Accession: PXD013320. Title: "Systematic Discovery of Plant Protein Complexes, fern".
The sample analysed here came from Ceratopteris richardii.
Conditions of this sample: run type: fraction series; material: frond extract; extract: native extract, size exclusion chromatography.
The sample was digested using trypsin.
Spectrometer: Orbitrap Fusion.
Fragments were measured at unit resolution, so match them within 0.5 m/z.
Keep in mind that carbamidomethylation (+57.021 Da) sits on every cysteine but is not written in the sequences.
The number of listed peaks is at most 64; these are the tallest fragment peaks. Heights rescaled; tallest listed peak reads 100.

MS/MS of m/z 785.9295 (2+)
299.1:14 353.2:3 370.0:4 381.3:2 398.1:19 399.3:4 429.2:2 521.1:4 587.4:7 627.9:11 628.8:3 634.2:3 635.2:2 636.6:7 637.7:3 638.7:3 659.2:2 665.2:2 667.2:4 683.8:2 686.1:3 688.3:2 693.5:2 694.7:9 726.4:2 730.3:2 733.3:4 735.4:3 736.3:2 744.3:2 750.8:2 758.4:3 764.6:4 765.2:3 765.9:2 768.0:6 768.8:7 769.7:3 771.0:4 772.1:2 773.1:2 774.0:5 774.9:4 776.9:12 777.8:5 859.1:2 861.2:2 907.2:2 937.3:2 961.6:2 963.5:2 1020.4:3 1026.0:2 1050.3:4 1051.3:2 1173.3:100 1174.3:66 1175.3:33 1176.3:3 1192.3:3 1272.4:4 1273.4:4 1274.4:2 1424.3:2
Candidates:
#1 GQLVPDDIVIQM[Oxidation]VK (confidence 99%)
Formula: C69H119N17O22S | Calculated mass: 1569.8436 Da | Share of listed intensity explained: 58% | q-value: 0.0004 | Protein's organism: Ceratopteris richardii | Precursor neutral mass: 1569.844 Da | Order not fixed by the main ion series: G1-L3, P5-I8, Q11-K14
Peak annotations: y4 at 521.1; y5 at 634.2; y6 at 733.3; y10 at 1173.3; y11²⁺ at 636.6; b3 at 299.1; b4 at 398.1; b9 at 937.3; b10 at 1050.3; y11-H2O²⁺ at 627.9; a4 at 370.0; p-H2O²⁺ at 776.9; b10 13C at 1051.3; y10 13C at 1174.3